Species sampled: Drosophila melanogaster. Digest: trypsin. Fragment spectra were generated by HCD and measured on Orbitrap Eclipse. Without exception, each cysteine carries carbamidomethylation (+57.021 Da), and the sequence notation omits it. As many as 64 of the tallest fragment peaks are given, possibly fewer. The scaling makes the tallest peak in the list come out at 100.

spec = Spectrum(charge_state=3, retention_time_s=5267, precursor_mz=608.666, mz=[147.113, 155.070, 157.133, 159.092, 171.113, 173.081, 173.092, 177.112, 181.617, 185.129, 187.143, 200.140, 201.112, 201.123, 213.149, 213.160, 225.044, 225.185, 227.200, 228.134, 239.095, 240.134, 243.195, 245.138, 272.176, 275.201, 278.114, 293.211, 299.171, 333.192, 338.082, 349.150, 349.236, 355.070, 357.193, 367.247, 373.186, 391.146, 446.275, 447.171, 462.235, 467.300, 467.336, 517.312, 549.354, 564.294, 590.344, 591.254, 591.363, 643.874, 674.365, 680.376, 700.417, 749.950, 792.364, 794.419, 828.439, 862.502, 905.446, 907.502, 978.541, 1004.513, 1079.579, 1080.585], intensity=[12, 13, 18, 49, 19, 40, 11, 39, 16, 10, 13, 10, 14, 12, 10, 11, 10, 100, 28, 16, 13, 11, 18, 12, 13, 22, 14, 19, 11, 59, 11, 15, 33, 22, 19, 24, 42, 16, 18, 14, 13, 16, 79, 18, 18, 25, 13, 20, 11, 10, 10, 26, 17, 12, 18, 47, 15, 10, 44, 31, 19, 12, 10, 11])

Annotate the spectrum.
147.113: y1 | 159.092: immonium W | 171.113: b2 | 299.171: internal-ALN | 333.192: y2 | 349.150: internal-NYA | 357.193: b3 | 446.275: y3 | 462.235: internal-ALNY | 517.312: y4 | 674.365: b6 | 680.376: y5 | 794.419: y6 | 828.439: b8-H2O | 907.502: y7 | 978.541: y8 | 1079.579: y9 | 1080.585: y9 13C

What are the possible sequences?
VAWLGFATALNYAIWK
Confidence in the match: 99%
Could also be: -

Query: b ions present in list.
b2, b3 and b6.